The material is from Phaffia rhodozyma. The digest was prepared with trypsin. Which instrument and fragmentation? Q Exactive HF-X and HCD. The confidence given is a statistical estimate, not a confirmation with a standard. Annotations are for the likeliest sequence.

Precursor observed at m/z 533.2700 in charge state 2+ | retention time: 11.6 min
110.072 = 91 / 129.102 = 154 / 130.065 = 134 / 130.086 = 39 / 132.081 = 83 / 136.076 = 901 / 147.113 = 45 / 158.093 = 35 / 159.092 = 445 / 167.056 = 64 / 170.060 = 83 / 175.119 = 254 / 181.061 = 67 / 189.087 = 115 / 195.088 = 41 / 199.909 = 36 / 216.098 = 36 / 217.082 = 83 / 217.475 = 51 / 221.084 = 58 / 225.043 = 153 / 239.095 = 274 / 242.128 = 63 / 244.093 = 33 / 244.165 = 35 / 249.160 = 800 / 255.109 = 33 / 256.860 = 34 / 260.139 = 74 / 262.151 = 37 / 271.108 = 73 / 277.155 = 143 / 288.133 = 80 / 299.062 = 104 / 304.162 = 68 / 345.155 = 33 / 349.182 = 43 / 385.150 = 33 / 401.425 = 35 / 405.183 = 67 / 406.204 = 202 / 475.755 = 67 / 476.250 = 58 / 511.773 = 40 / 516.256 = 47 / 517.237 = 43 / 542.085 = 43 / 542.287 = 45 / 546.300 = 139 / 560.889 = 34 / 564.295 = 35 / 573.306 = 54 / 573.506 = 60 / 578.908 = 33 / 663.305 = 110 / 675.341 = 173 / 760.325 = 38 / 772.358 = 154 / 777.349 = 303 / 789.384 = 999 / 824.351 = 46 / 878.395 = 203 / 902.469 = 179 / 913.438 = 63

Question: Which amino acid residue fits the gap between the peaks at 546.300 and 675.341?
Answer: Peak-to-peak difference 129.041; matches glutamate (E), residue mass 129.043.

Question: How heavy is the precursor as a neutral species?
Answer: Computed: 1064.525 Da. Method: (m/z − 1.00728) × 2.

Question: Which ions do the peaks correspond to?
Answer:
| m/z | ion |
|---|---|
| 175.12 | y1 |
| 304.16 | y2 |
| 546.30 | y3 |
| 675.34 | y4 |
| 789.38 | y5 |
| 902.47 | y6 |
| 277.16 | b2 |
| 158.09 | y1-NH3 |
| 772.36 | y5-NH3 |
| 249.16 | a2 |
| 216.10 | internal NE-CO |
| 244.09 | internal NE |
| 136.08 | Imm-Y |

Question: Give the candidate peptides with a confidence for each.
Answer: YLNEK[GG]ER
P(correct): 0.99
Likely co-fragmented peptide: WTNEQGSSR (2+, m/z 532.74): y2 262.15, b2 288.13, y3 349.18, y4 406.20, y6 663.31, y7 777.35, y8 878.40